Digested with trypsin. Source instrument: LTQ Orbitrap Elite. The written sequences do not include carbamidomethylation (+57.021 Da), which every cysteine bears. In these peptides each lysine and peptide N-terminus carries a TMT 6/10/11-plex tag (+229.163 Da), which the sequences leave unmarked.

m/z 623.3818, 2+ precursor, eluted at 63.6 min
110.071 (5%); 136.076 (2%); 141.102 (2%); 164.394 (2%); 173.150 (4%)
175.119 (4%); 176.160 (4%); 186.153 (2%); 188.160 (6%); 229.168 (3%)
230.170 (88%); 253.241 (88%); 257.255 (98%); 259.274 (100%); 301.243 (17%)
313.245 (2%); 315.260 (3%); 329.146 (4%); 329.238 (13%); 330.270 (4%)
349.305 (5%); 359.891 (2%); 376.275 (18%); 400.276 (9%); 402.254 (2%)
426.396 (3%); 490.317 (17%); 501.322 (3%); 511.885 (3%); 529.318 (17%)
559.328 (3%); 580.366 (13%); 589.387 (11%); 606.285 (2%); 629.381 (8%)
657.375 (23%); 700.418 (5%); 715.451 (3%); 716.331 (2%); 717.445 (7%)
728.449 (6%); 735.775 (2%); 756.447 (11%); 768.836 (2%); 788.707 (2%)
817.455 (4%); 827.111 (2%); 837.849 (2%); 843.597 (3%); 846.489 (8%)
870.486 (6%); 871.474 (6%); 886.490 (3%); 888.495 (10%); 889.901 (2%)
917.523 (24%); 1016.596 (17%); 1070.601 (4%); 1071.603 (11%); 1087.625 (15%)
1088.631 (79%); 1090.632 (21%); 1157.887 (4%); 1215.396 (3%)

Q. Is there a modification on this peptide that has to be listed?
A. None.

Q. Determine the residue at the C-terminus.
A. Residue: lysine (K).

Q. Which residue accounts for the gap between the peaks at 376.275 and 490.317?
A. It works out to 114.042, which fits asparagine (N) (residue mass 114.043).

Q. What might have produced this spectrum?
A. VAEQVNK - very strong, 99%

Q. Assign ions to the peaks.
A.
376.275 y1
490.317 y2
589.387 y3
717.445 y4
846.489 y5
917.523 y6
329.238 b1
400.276 b2
529.318 b3
657.375 b4
756.447 b5
870.486 b6
700.418 y4-NH3
301.243 a1
501.322 a3
629.381 a4
728.449 a5
329.146 int(AEQ)
230.170 cleaved tag